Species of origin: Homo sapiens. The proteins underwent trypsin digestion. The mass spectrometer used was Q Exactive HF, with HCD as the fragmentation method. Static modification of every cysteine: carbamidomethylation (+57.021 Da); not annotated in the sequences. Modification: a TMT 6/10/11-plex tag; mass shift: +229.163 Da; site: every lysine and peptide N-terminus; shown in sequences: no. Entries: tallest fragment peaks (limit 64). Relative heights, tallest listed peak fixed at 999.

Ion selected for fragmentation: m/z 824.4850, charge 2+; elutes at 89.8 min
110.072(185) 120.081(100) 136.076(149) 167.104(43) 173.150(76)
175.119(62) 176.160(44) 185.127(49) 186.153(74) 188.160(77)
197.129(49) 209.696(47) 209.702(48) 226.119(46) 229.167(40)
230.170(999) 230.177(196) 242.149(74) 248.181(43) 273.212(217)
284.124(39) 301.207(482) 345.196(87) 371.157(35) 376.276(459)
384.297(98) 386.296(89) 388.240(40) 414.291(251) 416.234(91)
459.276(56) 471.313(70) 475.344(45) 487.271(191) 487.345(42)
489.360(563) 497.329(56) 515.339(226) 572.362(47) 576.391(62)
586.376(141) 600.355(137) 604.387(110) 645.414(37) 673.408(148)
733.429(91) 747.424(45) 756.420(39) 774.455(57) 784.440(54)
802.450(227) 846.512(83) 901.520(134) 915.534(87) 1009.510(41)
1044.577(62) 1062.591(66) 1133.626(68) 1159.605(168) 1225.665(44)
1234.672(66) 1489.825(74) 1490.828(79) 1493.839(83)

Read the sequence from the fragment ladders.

The precursor m/z of 824.4850 at charge 2+ translates to a neutral mass of 1646.955 Da.

Beginning at water plus a proton (19.018), read the y ions from the C-terminus:
y1 376.276: +357.258 = K(+229.16)
y2 489.360: +113.084 = L/I
y3 604.387: +115.027 = D
y4 733.429: +129.042 = E
y5 846.512: +113.083 = L/I
y7 1062.591: +216.079 = a gap consistent with D + T, or E + S
y8 1133.626: +71.035 = A
y9 1234.672: +101.046 = T
The whole peptide (MH+) lies 413.29 above the last y ion, matching a gap consistent with A + L/I, after taking off the terminal +229.16

b fragments, read from the N-terminus, starting with one proton (1.007):
b1 301.207: +300.200 = A with the terminal +229.16
b2 414.291: +113.084 = L/I
b3 515.339: +101.048 = T
b4 586.376: +71.037 = A
b5 673.408: +87.032 = S
b6 802.450: +129.042 = E
b7 915.534: +113.084 = L/I
b8 1044.577: +129.043 = E
b9 1159.605: +115.028 = D
Delta (MH+ - H2O - last b): 470.35 = a gap consistent with K(+229.16) + L/I

The matched peptide reads ALTASEIEDLK and has a calculated mass of 1646.950 Da. The mass differences alone cannot distinguish L from I.

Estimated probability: 99%
Matched peaks: 230.17 -> intact tag; 273.21 -> a(1); 301.21 -> b(1); 376.28 -> y(1); 386.30 -> a(2); 414.29 -> b(2); 487.35 -> a(3); 489.36 -> y(2); 497.33 -> b(3)-H2O; 515.34 -> b(3); 586.38 -> b(4); 604.39 -> y(3); 645.41 -> a(5); 673.41 -> b(5); 733.43 -> y(4); 774.46 -> a(6); 784.44 -> b(6)-H2O; 802.45 -> b(6); 846.51 -> y(5); 915.53 -> b(7); 1044.58 -> b(8); 1062.59 -> y(7); 1133.63 -> y(8); 1159.61 -> b(9); 1234.67 -> y(9)
Likely interfering peptide: DAALFPGEELK (2+), giving 416.23 -> b(2); 487.27 -> b(3); 600.36 -> b(4); 747.42 -> b(5); 901.52 -> y(6)